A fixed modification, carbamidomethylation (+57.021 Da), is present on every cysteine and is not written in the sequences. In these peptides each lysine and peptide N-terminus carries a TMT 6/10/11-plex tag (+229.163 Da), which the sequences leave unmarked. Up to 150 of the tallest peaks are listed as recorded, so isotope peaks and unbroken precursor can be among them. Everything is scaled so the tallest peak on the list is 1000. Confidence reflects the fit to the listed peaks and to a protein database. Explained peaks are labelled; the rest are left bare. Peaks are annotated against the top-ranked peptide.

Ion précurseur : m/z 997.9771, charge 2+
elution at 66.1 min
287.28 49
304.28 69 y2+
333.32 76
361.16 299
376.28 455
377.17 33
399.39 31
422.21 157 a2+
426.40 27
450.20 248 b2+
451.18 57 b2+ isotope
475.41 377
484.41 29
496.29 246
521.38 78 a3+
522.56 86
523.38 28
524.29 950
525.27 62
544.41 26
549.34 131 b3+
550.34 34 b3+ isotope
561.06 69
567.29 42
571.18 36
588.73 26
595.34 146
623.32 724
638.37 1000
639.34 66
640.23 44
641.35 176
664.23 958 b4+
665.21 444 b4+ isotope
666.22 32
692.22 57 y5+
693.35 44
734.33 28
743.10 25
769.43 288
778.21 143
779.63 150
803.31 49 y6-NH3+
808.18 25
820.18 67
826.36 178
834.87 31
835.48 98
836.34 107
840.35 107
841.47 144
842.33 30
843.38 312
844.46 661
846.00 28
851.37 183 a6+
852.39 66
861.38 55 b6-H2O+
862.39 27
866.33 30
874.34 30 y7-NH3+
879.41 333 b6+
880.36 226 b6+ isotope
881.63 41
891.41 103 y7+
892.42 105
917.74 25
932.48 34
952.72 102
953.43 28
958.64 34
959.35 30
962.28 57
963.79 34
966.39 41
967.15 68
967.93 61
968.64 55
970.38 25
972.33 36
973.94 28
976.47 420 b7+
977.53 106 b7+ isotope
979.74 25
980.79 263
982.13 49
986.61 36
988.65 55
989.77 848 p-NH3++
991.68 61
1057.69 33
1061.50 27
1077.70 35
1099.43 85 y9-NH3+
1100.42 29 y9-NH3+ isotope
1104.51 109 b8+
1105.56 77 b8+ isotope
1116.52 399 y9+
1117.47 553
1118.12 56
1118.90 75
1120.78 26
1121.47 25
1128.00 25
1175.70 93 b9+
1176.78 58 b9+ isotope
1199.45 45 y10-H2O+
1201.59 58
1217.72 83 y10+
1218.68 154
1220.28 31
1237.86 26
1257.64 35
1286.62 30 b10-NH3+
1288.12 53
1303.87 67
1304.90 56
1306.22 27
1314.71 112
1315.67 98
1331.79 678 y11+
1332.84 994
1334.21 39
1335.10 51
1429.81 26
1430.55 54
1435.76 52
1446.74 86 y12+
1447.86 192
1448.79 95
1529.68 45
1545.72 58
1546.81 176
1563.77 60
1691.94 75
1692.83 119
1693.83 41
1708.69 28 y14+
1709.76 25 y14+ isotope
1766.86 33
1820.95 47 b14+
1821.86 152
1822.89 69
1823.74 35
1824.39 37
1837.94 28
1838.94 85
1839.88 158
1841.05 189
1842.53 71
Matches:
1. GYVDNTPQAQMQEER [0.99]
Mods: only the fixed ones
Chemical formula: C80[13C]4H132N23[15N]O30S
Theoretical neutral mass: 1993.9366 Da
Error: +1.5 ppm
Cleavages seen: 12 of 14
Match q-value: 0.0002
Source protein: glutamate--tRNA ligase (PAPYR_6554, A0ABQ8UM84)
Position in protein: 334-348
Species: Paratrimastix pyriformis
Residues the ladder does not order: M11-E13

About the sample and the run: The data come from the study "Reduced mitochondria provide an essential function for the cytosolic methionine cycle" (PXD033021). The sample was sourced from Paratrimastix pyriformis. Sample details: material: cells; tmt channels: differential centrifugation subcellular fractions (LOPIT). The protease here was trypsin. Instrument used: Orbitrap Fusion. Fragmentation used: CID. Fragment masses are of low resolution, good to about 0.5 m/z.